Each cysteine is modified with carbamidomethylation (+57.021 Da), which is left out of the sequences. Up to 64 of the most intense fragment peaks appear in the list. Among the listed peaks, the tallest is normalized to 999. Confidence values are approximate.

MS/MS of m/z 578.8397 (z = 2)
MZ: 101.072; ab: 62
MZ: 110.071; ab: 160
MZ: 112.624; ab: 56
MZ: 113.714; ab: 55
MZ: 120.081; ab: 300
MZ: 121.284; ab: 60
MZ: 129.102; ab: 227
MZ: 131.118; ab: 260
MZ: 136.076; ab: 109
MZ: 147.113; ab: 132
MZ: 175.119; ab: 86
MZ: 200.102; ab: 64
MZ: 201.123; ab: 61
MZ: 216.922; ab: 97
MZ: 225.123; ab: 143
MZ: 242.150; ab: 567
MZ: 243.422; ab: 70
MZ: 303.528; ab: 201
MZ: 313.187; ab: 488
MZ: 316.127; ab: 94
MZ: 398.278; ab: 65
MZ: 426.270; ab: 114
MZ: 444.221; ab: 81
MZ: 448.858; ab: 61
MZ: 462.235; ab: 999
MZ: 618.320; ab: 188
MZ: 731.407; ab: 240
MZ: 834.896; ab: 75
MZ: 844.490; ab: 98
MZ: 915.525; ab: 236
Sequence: LQAILGVPW(diox)K
Confidence: high
Modifications: dioxidation on W9
Formula: C55H89N13O14
Mass error: -0.3 ppm
Cleavages seen: 6 of 9
Protein match: Angiotensinogen (AGT, P01019)
Position in protein: 149-158
Protein's organism: Homo sapiens
Precursor neutral mass: 1155.665 Da
Identified fragments: 101.072 Imm-Q, 129.102 y1-H2O, 147.113 y1, 200.102 internal QA, 225.123 b2-NH3, 242.150 b2, 313.187 b3, 316.127 internal PW(diox), 398.278 a4, 426.270 b4, 444.221 y3-H2O, 462.235 y3, 618.320 y5, 731.407 y6, 844.490 y7, 915.525 y8

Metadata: Sample organism: Homo sapiens. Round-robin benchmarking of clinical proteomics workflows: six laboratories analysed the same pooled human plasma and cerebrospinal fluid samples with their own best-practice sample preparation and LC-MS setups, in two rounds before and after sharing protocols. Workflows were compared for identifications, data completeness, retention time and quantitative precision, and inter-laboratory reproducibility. Enzymatic digestion was performed using trypsin. Fragmented by HCD.